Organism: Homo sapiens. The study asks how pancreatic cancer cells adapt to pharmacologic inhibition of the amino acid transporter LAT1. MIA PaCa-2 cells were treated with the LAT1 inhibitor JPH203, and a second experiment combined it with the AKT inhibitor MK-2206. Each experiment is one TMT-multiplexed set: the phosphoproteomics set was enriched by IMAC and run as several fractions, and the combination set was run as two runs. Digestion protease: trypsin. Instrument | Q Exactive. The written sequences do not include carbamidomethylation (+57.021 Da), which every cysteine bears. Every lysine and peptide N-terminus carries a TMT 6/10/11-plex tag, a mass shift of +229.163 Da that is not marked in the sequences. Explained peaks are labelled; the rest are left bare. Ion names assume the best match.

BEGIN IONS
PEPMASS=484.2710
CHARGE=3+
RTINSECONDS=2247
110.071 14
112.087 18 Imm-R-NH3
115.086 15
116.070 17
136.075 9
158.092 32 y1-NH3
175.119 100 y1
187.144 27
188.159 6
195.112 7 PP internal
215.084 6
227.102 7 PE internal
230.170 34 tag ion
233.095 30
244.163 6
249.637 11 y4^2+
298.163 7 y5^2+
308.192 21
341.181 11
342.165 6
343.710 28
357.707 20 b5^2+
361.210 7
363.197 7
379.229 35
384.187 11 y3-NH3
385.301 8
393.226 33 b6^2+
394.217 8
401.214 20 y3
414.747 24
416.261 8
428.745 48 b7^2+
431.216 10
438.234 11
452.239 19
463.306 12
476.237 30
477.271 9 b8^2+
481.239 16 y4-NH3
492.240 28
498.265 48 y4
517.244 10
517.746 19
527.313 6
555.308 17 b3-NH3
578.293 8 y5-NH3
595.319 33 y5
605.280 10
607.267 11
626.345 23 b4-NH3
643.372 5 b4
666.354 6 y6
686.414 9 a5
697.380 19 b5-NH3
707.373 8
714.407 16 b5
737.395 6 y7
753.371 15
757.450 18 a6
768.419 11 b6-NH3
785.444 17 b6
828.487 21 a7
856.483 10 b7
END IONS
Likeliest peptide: REGAAAAPPPER
Posterior probability: 0.99
Not ruled out: nothing close
Theoretical neutral mass: 1449.7891 Da; Explained intensity: 57%; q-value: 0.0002; Source protein: Endoplasmic reticulum metallopeptidase 1 (ERMP1, Q7Z2K6); Taxon: Homo sapiens; Order not fixed by the main ion series: R1-A4, P10-E11